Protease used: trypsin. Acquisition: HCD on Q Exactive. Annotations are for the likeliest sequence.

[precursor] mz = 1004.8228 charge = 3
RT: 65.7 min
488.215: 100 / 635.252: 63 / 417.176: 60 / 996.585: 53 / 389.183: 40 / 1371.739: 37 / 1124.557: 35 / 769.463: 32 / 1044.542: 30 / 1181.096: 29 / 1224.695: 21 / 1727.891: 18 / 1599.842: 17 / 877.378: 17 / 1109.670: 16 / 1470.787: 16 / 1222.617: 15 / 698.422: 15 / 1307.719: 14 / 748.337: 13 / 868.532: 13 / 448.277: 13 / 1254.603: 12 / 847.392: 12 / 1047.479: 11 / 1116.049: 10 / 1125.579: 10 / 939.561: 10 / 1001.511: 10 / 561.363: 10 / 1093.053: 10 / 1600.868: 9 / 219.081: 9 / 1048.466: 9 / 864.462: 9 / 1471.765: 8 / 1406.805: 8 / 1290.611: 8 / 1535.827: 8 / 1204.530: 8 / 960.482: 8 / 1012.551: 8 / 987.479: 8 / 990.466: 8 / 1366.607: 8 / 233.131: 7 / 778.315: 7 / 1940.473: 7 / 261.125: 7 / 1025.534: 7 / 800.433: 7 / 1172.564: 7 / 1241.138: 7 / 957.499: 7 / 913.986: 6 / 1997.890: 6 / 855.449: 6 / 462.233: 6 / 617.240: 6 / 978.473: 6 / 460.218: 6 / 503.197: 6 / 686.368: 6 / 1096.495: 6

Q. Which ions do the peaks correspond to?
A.
448.277  y4
561.363  y5 +L
698.422  y6 +H
769.463  y7 +A
868.532  y8 +V
939.561  y9 +A
996.585  y10 +G
1109.670  y11 +L
1224.695  y12 +D
1371.739  y13 +M(ox)
686.368  y13++
1470.787  y14 +V
1599.842  y15 +E
800.433  y15++
1727.891  y16 +Q
864.462  y16++
913.986  y17++ +V
957.499  y18++ +S
1044.542  y20++ +SS
1124.557  y21++ +C(cam)
1181.096  y22++ +L
1254.603  y23++ +M(ox)
1406.805  y14-CH4SO
855.449  y16-H2O++
1116.049  y21-NH3++
1172.564  y22-NH3++
1222.617  y23-CH4SO++
417.176  b4-NH3
488.215  b5-NH3
635.252  b6-NH3
748.337  b7-NH3
219.081  internal AM(ox)
233.131  internal M(ox)L-CO
261.125  internal M(ox)L

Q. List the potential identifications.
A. QTGFAM(ox)LC(cam)SSSVQEVM(ox)DLGAVAHLSTIK - 99%

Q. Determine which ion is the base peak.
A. m/z 488.215 = b5-NH3; the first 5 residues (QTGFA), charge 1+ after loss of ammonia.

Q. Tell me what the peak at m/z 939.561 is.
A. The peak at m/z 939.561 comes from y9, that is, the last 9 residues (AVAHLSTIK), charge 1+.